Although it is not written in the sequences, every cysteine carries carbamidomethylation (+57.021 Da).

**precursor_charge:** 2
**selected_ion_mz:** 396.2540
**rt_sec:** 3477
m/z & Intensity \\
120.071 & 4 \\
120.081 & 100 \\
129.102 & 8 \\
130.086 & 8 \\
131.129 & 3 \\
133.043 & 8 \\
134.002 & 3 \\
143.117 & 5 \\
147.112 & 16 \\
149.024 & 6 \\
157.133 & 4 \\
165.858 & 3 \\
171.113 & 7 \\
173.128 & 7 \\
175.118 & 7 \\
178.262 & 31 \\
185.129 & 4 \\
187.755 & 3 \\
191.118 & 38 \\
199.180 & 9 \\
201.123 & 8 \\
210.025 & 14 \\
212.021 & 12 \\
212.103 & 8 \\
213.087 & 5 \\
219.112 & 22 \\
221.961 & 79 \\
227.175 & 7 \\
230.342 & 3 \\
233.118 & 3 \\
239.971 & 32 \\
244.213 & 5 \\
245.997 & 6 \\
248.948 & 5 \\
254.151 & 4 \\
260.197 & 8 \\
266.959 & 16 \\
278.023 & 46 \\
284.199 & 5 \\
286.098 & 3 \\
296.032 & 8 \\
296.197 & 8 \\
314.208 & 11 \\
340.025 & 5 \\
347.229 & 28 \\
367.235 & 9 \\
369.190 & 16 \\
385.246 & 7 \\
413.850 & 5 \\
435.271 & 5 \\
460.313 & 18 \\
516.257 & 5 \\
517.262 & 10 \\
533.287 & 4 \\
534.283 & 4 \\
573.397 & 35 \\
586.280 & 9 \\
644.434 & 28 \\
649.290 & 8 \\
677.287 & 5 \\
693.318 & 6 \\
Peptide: FALISIK, probability 99%
PTMs: none
Elemental formula: C39H66N8O9
Precursor error: -2.3 ppm
Share of listed intensity explained: 41%
Bond coverage: 6 of 6
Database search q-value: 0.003
Source protein: Cytochrome P450 3A25 (Cyp3a25, O09158)
Protein's organism: Mus musculus
Precursor neutral mass: 790.493 Da
Order not fixed by the main ion series: none
Explained peaks: y1 at 147.112 | y2 at 260.197 | y3 at 347.229 | y4 at 460.313 | y5 at 573.397 | y6 at 644.434 | b2 at 219.112 | y1-H2O at 129.102 | y1-NH3 at 130.086 | y6-NH3^2 at 314.208 | a2 at 191.118 | ALIS internal at 385.246 | immonium F at 120.081

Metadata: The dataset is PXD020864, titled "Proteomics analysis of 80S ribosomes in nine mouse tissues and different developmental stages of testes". Sample source (organism): Mus musculus. Experimental condition: material: liver; time: adult; extract: 80S ribosome (monosome) proteins. Enzyme: trypsin. Instrument: Orbitrap Fusion Lumos (fragmentation by HCD).